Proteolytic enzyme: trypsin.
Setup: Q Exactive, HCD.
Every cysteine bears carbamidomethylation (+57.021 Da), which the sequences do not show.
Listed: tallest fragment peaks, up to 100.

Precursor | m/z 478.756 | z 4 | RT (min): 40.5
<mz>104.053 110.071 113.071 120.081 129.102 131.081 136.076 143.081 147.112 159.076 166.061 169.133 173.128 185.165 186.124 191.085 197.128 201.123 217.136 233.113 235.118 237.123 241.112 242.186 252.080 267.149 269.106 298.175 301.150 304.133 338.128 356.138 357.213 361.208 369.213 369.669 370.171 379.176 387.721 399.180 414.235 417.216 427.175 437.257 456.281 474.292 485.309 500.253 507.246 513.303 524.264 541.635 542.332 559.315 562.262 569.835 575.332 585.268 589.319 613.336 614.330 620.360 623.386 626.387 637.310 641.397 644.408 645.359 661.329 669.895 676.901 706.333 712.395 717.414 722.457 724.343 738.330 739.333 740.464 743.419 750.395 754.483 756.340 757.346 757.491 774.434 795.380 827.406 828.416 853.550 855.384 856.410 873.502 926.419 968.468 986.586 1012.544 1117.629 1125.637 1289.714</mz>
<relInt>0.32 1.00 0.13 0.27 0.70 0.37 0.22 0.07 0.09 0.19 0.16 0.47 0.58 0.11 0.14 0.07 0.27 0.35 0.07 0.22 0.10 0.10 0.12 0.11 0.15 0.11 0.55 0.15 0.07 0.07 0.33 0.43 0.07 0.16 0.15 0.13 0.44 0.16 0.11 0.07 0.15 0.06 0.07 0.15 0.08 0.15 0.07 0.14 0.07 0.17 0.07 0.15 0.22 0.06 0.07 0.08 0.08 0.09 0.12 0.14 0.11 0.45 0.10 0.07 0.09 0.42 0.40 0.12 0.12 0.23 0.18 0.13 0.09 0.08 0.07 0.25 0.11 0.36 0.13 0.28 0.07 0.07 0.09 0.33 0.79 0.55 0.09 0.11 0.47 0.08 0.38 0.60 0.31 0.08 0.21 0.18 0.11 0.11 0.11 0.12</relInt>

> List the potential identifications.
ASMHPVTAMLVGKDLKVD - 99%

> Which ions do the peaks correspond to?
233.113 → y2
361.208 → y3
474.292 → y4
589.319 → y5
717.414 → y6
774.434 → y7
387.721 → y7++
873.502 → y8
437.257 → y8++
986.586 → y9
1117.629 → y10
559.315 → y10++
1289.714 → y12
645.359 → y12++
743.419 → y14++
541.635 → y15+++
614.330 → y17+++
159.076 → b2
427.175 → b4
724.343 → b7
795.380 → b8
926.419 → b9
456.281 → y4-H2O
706.333 → b7-H2O
131.081 → a2
399.180 → a4
298.175 → PVT internal
301.150 → GKD internal
304.133 → TAM internal
338.128 → SMH-H2O internal
356.138 → SMH internal
357.213 → KDL internal
369.213 → PVTA internal
414.235 → GKDL internal
417.216 → TAML internal
485.309 → KDLK internal
500.253 → PVTAM internal
613.336 → PVTAML internal
104.053 → M immonium
110.071 → H immonium

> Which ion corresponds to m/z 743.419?
The peak at m/z 743.419 is y14++: the last 14 residues (PVTAMLVGKDLKVD), charge 2+.

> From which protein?
Leukotriene A-4 hydrolase (LTA4H, P09960), residues 594 to 611.